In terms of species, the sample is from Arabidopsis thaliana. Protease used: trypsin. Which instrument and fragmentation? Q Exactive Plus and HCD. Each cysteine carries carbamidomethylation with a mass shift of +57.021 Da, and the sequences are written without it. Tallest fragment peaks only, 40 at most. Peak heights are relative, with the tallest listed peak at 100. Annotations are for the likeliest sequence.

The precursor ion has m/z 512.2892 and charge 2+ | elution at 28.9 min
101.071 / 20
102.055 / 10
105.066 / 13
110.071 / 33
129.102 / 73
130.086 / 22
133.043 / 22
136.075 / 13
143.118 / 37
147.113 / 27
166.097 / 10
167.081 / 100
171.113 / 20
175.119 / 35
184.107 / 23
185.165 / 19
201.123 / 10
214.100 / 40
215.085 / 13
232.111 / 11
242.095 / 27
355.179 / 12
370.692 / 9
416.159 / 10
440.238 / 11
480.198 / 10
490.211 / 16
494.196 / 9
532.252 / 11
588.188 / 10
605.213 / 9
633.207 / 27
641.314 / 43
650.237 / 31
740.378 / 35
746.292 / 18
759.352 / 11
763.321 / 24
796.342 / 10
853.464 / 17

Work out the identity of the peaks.
175.119 = y1 +R, 440.238 = y4 +HGA, 641.314 = y6 +SN, 740.378 = y7 +V, 370.692 = y7^2, 853.464 = y8 +I, 171.113 = b2 +GI, 143.118 = a2, 110.071 = imm. H

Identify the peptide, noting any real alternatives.
GIIVSNHGAR - high, 99%

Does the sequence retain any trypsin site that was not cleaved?
Zero.

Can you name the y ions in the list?
y1, y4, y6, y7 and y8.